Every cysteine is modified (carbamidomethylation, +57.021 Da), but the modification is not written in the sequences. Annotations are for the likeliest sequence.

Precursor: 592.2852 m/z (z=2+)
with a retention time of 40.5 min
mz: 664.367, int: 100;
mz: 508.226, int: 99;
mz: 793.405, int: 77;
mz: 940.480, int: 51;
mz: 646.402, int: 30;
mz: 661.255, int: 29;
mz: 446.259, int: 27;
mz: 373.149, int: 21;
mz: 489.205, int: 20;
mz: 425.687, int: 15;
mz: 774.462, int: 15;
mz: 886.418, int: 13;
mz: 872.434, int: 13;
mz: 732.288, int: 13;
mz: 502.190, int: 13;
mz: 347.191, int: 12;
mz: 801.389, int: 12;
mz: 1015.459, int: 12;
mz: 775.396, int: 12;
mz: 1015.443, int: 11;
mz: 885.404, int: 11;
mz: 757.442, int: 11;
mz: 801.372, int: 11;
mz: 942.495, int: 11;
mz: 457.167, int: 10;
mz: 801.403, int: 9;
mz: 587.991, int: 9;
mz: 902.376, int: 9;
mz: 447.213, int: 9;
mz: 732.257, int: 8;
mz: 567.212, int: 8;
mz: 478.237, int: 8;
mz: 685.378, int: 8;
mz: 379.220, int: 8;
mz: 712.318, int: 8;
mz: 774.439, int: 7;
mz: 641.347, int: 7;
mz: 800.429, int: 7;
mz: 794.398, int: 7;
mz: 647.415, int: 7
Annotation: {"y3": 347.191, "y4": 446.259, "y6": 664.367, "y7": 793.405, "y8": 940.480, "y7-H2O": 775.396, "b3-H2O": 373.149, "b4-H2O": 502.190}
Peptide matches: {"ENFEAFVAEK": "high, 99%"}
Mods: none
Formula: C54H78N12O18
Share of listed intensity explained: 41%
Bond coverage: 5 of 9
Taxon: Candidatus Lokiarchaeum
Residues whose order the peaks leave open: E1-N2, A5-F6, A8-K10

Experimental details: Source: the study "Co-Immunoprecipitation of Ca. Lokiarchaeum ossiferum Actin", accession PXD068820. The biological material was derived from Candidatus Lokiarchaeum ossiferum. The study asks which proteins interact with the archaeal actin homologue (Lokiactin) in the Asgard archaeon Candidatus Lokiarchaeum ossiferum, as part of work on actin-dependent protrusion dynamics and crawling motility. Formaldehyde-crosslinked enrichment cultures were lysed, and Lokiactin complexes were immunoprecipitated with an anti-Lokiactin antibody, with IgG beads as the negative control, in replicate pull-downs. Cleaved with trypsin. Instrument | timsTOF HT.